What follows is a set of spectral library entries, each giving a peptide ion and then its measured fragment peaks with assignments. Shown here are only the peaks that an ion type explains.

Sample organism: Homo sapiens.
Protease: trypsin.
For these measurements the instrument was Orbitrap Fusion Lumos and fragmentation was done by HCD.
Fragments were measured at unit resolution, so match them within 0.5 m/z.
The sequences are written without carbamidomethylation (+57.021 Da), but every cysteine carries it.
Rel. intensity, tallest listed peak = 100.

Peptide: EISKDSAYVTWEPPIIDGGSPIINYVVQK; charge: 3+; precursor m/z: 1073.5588
159.07 10 imm W
215.19 4 a2
258.17 6 y2-17
275.16 7 y2
374.23 11 y3
573.36 5 b5
636.40 5 y5
637.24 3 y5 isotope
731.44 5 b7
733.43 4 y6-17
750.48 9 y6
857.07 4 y16^2+
863.51 7 y7
864.45 4 y7 isotope
894.40 7 b8
895.45 4 b8 isotope
905.74 100 y17^2+
975.49 5 b9-18
993.54 13 b9
994.58 6 b9 isotope
1076.60 8 b10-18
1077.69 6 b10-18 isotope
1094.53 7 b10
1095.56 5 b10 isotope
1160.68 4 y10
1161.67 3 y10 isotope
1217.80 7 y11
1218.79 3 y11 isotope
1274.78 15 y12
1275.72 8 y12 isotope
1280.67 5 b11
1281.68 4 b11 isotope
1373.78 3 b25^2+
1389.82 20 y13
1390.76 13 y13 isotope
1392.70 7 b12-17
1393.77 3 b12-17 isotope
1409.73 21 b12
1410.69 13 b12 isotope
1502.86 9 y14
1503.92 9 y14 isotope
1712.96 7 y16
1714.03 6 y16 isotope
1810.08 12 y17
1811.05 8 y17 isotope
Certainty: secure, 99%